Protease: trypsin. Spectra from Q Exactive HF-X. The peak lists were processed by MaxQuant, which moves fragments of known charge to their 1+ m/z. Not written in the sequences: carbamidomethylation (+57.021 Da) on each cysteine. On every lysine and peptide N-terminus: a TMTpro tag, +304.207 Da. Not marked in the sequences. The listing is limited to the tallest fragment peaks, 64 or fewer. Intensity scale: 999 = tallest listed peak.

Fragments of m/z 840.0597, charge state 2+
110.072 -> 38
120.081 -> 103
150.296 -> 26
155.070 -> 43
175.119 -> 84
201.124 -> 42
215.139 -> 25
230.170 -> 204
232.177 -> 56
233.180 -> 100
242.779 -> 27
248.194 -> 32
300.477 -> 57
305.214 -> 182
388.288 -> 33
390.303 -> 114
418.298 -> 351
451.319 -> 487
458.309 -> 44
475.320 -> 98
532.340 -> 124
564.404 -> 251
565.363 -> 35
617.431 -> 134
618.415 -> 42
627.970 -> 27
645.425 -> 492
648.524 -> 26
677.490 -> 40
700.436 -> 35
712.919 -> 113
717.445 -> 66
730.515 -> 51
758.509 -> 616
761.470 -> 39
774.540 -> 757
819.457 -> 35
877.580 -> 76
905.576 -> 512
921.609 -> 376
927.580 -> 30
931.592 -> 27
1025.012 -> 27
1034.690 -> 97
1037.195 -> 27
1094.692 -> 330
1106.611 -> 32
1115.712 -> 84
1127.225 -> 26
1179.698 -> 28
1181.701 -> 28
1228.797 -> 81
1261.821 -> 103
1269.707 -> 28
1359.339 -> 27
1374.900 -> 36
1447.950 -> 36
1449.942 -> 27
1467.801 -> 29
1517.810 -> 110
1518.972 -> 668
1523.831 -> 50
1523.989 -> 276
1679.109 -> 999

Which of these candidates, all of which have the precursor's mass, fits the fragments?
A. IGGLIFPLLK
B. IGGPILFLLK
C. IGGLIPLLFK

A

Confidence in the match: confident, 99%
Annotation: 120.081 immonium F | 305.214 cleaved tag | 390.303 a1 | 418.298 b1 | 451.319 y1 | 475.320 b2 | 532.340 b3 | 564.404 y2 | 617.431 a4 | 645.425 b4 | 677.490 y3 | 730.515 a5 | 758.509 b5 | 774.540 y4 | 877.580 a6 | 905.576 b6 | 921.609 y5 | 1034.690 y6 | 1115.712 b8 | 1228.797 b9 | 1261.821 y9 | 1679.109 p